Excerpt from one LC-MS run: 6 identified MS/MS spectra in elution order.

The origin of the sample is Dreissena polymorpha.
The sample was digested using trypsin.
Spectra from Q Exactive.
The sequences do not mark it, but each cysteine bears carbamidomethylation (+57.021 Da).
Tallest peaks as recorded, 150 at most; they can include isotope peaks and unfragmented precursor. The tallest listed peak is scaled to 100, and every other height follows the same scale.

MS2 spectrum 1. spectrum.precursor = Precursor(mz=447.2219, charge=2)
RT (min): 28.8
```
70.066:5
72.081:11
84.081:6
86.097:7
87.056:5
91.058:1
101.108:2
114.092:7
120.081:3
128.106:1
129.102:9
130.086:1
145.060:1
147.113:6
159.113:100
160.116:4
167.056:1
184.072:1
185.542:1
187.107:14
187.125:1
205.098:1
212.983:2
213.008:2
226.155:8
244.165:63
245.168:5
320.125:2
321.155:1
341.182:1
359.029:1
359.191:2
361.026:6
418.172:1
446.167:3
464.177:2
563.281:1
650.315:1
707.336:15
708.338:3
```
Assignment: SVGSGFDPK, probability 0.99
Bond coverage: 6 of 8; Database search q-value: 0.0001; Species: Dreissena polymorpha
Peak identities:
| m/z | ion |
|---|---|
| 70.07 | immonium P |
| 72.08 | immonium V |
| 84.08 | immonium K-NH3 |
| 101.11 | immonium K |
| 120.08 | immonium F |
| 129.10 | y1-H2O |
| 130.09 | y1-NH3 |
| 145.06 | int(GS) |
| 147.11 | y1 |
| 159.11 | a2 |
| 160.12 | a2 isotope |
| 187.11 | b2 |
| 205.10 | int(GF) |
| 226.16 | y2-H2O |
| 244.17 | y2 |
| 245.17 | y2 isotope |
| 320.13 | int(GFD) |
| 341.18 | y3-H2O |
| 359.19 | y3 |
| 563.28 | y5 |
| 650.32 | y6 |
| 707.34 | y7 |
| 708.34 | y7 isotope |

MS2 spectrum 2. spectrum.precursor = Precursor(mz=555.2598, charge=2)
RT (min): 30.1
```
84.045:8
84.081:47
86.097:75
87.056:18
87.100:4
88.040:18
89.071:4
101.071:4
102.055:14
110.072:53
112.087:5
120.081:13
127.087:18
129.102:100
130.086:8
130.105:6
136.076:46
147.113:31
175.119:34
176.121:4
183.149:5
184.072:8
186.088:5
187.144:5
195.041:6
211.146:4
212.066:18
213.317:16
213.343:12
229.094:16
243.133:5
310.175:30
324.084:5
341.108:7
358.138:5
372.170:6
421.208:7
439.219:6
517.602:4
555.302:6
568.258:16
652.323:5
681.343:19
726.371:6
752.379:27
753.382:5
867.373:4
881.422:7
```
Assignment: NNEALEEYK, probability 0.99
Bond coverage: 7 of 8; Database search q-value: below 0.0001; Species: Dreissena polymorpha
Peak identities:
| m/z | ion |
|---|---|
| 84.05 | immonium E-H2O |
| 84.08 | immonium K-NH3 |
| 86.10 | immonium L/I |
| 87.06 | a1 |
| 87.10 | immonium L/I isotope |
| 102.06 | immonium E |
| 129.10 | y1-H2O |
| 130.09 | y1-NH3 |
| 130.11 | y1-H2O isotope |
| 136.08 | immonium Y |
| 147.11 | y1 |
| 212.07 | b2-NH3 |
| 229.09 | b2 |
| 243.13 | int(LE) |
| 310.18 | y2 |
| 341.11 | b3-NH3 |
| 358.14 | b3 |
| 421.21 | y3-H2O |
| 439.22 | y3 |
| 568.26 | y4 |
| 681.34 | y5 |
| 752.38 | y6 |
| 753.38 | y6 isotope |
| 881.42 | y7 |

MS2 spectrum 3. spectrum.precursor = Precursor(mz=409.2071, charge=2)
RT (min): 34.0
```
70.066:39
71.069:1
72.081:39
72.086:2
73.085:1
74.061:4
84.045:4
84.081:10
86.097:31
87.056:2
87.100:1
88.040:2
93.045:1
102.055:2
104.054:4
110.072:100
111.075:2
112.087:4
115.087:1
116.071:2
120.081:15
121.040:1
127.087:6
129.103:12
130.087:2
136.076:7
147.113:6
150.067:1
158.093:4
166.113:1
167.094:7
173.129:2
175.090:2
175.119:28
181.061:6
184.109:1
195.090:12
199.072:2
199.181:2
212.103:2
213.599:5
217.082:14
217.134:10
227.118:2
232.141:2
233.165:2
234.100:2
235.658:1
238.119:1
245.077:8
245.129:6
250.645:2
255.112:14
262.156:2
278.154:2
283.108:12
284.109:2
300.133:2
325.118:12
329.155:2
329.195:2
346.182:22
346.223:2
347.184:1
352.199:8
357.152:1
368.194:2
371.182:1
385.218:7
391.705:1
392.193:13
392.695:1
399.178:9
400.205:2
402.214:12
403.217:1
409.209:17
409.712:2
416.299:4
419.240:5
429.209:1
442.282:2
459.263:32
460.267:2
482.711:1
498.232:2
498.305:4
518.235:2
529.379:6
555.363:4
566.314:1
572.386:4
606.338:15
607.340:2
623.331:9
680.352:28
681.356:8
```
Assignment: HGGFPFR, probability 0.95
Bond coverage: 5 of 6; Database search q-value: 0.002; Species: Dreissena polymorpha
Peak identities:
| m/z | ion |
|---|---|
| 70.07 | immonium P |
| 71.07 | immonium P isotope |
| 110.07 | immonium H |
| 111.08 | immonium H isotope |
| 112.09 | immonium R-NH3 |
| 120.08 | immonium F |
| 158.09 | y1-NH3 |
| 167.09 | a2 |
| 175.12 | y1 |
| 195.09 | b2 |
| 217.13 | int(FP-CO) |
| 234.10 | b3-H2O |
| 245.13 | int(FP) |
| 371.18 | a4 |
| 399.18 | b4 |
| 400.21 | parent-H2O++ |
| 402.21 | y3-NH3 |
| 403.22 | y3-NH3 isotope |
| 409.21 | parent++ |
| 409.71 | parent++ isotope |
| 419.24 | y3 |
| 566.31 | y4 |
| 623.33 | y5 |
| 680.35 | y6 |
| 681.36 | y6 isotope |

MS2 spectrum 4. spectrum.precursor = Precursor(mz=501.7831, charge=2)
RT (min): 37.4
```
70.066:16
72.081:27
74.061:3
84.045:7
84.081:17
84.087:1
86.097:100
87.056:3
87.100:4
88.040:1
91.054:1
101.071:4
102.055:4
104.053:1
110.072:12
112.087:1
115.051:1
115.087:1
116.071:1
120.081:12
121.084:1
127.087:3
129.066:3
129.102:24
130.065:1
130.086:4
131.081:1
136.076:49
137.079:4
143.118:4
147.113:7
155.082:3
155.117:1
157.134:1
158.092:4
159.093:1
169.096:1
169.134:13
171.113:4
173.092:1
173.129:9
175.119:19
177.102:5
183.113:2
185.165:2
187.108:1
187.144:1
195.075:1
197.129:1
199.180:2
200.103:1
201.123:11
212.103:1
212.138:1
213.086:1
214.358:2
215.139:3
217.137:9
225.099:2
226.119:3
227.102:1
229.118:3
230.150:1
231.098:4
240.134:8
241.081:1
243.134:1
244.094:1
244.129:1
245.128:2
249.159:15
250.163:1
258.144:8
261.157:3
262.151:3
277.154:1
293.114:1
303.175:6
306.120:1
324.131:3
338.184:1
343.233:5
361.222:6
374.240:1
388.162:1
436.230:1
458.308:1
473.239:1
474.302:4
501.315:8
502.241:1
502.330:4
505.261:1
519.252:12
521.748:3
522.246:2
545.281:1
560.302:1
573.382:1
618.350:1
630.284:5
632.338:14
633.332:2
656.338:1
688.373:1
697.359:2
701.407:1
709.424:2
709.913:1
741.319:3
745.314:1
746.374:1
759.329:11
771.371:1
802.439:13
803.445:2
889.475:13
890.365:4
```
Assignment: ISGLISEQR, probability 0.99
Bond coverage: 7 of 8; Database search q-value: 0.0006
Peak identities:
| m/z | ion |
|---|---|
| 84.05 | immonium E-H2O |
| 86.10 | immonium L/I |
| 87.10 | immonium L/I isotope |
| 101.07 | immonium Q |
| 102.06 | immonium E |
| 112.09 | immonium R-NH3 |
| 158.09 | y1-NH3 |
| 173.13 | a2 |
| 175.12 | y1 |
| 183.11 | b2-H2O |
| 201.12 | b2 |
| 230.15 | a3 |
| 240.13 | b3-H2O |
| 258.14 | b3 |
| 303.18 | y2 |
| 519.25 | y4 |
| 632.34 | y5 |
| 802.44 | y7 |
| 803.45 | y7 isotope |
| 889.48 | y8 |

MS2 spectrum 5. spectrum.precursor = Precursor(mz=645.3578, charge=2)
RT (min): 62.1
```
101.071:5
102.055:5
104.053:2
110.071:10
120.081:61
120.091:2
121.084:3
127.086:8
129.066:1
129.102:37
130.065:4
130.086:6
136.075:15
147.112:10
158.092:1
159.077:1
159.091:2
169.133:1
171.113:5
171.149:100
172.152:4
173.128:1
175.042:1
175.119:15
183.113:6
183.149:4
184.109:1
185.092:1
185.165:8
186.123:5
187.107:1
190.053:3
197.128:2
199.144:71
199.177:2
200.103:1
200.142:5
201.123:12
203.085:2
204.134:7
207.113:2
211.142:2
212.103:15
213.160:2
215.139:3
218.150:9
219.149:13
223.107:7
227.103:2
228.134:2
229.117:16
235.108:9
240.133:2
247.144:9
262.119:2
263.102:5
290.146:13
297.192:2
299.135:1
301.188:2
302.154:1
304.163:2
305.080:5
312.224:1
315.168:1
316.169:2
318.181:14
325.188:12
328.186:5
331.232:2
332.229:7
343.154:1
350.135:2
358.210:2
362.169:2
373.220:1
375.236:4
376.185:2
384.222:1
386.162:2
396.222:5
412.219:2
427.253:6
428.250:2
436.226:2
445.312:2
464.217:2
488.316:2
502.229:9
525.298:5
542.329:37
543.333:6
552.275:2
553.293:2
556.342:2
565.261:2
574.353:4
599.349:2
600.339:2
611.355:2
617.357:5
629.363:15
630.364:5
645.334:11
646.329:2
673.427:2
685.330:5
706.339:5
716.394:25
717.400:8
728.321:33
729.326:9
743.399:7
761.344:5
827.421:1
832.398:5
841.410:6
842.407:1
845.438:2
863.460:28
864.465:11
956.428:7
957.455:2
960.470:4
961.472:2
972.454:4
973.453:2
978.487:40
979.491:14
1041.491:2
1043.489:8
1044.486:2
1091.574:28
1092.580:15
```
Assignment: VVIDFSSPNIAK, probability 0.99
Bond coverage: 10 of 11; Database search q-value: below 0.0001; Species: Dreissena polymorpha
Peak identities:
| m/z | ion |
|---|---|
| 120.08 | immonium F |
| 121.08 | immonium F isotope |
| 129.10 | y1-H2O |
| 130.09 | y1-NH3 |
| 147.11 | y1 |
| 171.15 | a2 |
| 172.15 | a2 isotope |
| 184.11 | int(PN-CO) |
| 185.09 | int(SP) |
| 185.17 | int(VI-CO) |
| 199.14 | b2 |
| 201.12 | y2-NH3 |
| 207.11 | int(FS-CO) |
| 212.10 | int(PN) |
| 213.16 | int(VI) |
| 218.15 | y2 |
| 228.13 | int(NI) |
| 229.12 | int(ID) |
| 235.11 | int(FS) |
| 263.10 | int(DF) |
| 299.14 | int(SPN) |
| 312.22 | b3 |
| 325.19 | int(PNI) |
| 328.19 | int(VID) |
| 331.23 | y3 |
| 350.14 | int(DFS) |
| 376.19 | int(IDF) |
| 396.22 | int(PNIA) |
| 412.22 | int(SPNI) |
| 427.25 | b4 |
| 428.25 | y4-NH3 |
| 525.30 | y5-NH3 |
| 542.33 | y5 |
| 543.33 | y5 isotope |
| 611.36 | y6-H2O |
| 629.36 | y6 |
| 630.36 | y6 isotope |
| 716.39 | y7 |
| 717.40 | y7 isotope |
| 827.42 | b8-H2O |
| 845.44 | b8 |
| 863.46 | y8 |
| 864.47 | y8 isotope |
| 960.47 | y9-H2O |
| 961.47 | y9-H2O isotope |
| 978.49 | y9 |
| 979.49 | y9 isotope |
| 1091.57 | y10 |
| 1092.58 | y10 isotope |

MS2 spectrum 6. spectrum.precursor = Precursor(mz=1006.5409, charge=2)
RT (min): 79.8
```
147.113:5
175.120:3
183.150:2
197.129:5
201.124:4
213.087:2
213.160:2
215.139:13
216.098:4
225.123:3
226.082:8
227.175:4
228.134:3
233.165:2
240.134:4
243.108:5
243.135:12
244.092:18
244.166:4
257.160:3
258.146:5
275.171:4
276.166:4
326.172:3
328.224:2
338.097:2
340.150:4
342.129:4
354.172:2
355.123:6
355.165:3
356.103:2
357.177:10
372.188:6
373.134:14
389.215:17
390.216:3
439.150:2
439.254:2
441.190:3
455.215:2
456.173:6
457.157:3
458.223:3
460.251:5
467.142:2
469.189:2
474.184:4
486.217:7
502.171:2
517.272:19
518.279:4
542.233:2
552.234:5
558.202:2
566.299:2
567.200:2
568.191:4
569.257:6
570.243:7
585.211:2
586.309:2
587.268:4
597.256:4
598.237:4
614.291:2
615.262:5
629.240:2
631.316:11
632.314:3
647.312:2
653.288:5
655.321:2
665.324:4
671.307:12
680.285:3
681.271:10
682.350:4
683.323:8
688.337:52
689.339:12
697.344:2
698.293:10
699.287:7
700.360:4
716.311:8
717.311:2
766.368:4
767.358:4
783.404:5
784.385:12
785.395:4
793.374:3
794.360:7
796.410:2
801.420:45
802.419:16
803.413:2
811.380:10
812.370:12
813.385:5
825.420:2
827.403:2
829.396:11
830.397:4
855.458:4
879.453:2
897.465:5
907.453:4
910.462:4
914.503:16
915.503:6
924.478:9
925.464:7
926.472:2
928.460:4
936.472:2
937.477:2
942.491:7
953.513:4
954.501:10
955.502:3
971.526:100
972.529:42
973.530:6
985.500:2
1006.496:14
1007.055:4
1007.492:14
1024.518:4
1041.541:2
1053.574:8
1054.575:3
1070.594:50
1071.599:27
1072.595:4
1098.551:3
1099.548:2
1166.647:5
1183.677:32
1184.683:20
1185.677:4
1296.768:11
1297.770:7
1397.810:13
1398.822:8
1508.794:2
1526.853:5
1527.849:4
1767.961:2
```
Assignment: LENEETLLVGILGNGANQK, probability 0.99
Bond coverage: 17 of 18; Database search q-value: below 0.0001
Peak identities:
| m/z | ion |
|---|---|
| 147.11 | y1 |
| 213.16 | int(LV) |
| 215.14 | a2 |
| 216.10 | int(EN-CO) |
| 225.12 | b2-H2O |
| 226.08 | int(EN-H2O) |
| 227.18 | int(LL) |
| 243.11 | int(NQ) |
| 243.14 | b2 |
| 244.09 | int(EN) |
| 257.16 | y2-H2O |
| 258.15 | y2-NH3 |
| 275.17 | y2 |
| 328.22 | int(TLL) |
| 340.15 | b3-NH3 |
| 355.12 | int(ENE-H2O) |
| 357.18 | b3 |
| 372.19 | y3-NH3 |
| 373.13 | int(ENE) |
| 389.22 | y3 |
| 390.22 | y3 isotope |
| 458.22 | a4 |
| 460.25 | y4 |
| 469.19 | b4-NH3 |
| 474.18 | int(NEET) |
| 486.22 | b4 |
| 517.27 | y5 |
| 518.28 | y5 isotope |
| 587.27 | a5 |
| 597.26 | b5-H2O |
| 598.24 | b5-NH3 |
| 614.29 | y6-NH3 |
| 615.26 | b5 |
| 631.32 | y6 |
| 632.31 | y6 isotope |
| 671.31 | y7-NH3 |
| 688.34 | y7 |
| 689.34 | y7 isotope |
| 698.29 | b6-H2O |
| 699.29 | b6-NH3 |
| 716.31 | b6 |
| 717.31 | b6 isotope |
| 801.42 | y8 |
| 802.42 | y8 isotope |
| 811.38 | b7-H2O |
| 812.37 | b7-NH3 |
| 829.40 | b7 |
| 830.40 | b7 isotope |
| 914.50 | y9 |
| 915.50 | y9 isotope |
| 954.50 | y10-NH3 |
| 955.50 | y10-NH3 isotope |
| 971.53 | y10 |
| 972.53 | y10 isotope |
| 973.53 | y10 2nd isotope |
| 1024.52 | b9-NH3 |
| 1041.54 | b9 |
| 1053.57 | y11-NH3 |
| 1054.58 | y11-NH3 isotope |
| 1070.59 | y11 |
| 1071.60 | y11 isotope |
| 1072.60 | y11 2nd isotope |
| 1166.65 | y12-NH3 |
| 1183.68 | y12 |
| 1184.68 | y12 isotope |
| 1185.68 | y12 2nd isotope |
| 1296.77 | y13 |
| 1297.77 | y13 isotope |
| 1397.81 | y14 |
| 1398.82 | y14 isotope |
| 1526.85 | y15 |
| 1527.85 | y15 isotope |